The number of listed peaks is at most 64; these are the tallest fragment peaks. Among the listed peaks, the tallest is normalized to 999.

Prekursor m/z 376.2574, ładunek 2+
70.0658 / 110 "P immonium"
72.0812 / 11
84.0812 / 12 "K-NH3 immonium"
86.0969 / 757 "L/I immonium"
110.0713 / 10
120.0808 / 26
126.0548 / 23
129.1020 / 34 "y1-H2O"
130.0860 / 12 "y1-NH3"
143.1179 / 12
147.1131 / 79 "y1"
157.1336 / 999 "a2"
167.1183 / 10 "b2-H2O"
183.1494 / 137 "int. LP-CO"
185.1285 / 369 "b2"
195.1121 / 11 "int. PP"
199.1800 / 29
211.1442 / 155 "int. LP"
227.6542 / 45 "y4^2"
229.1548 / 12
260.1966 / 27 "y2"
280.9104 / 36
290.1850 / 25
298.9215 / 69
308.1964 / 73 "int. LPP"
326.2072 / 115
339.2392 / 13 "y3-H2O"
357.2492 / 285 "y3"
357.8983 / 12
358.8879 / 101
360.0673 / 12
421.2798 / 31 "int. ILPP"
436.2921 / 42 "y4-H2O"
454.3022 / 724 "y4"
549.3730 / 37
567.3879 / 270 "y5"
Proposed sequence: AILPPLK
Reliability: almost certain, 98%
Bonds covered: 5 of 6

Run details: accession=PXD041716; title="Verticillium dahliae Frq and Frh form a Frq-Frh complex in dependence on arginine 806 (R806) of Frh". Species sampled: Verticillium dahliae JR2. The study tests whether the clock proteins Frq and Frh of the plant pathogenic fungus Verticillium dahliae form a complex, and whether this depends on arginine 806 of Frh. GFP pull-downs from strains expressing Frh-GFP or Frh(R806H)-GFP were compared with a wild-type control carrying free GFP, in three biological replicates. The sample: strain: JR2; material: mycelium; medium: simulated xylem medium; time: 2 days; extract: GFP pull-down eluate. For digestion, trypsin was used. Acquisition instrument: Q Exactive HF. Multiply charged fragments may be listed at their singly charged m/z, since the data were charge-deconvoluted.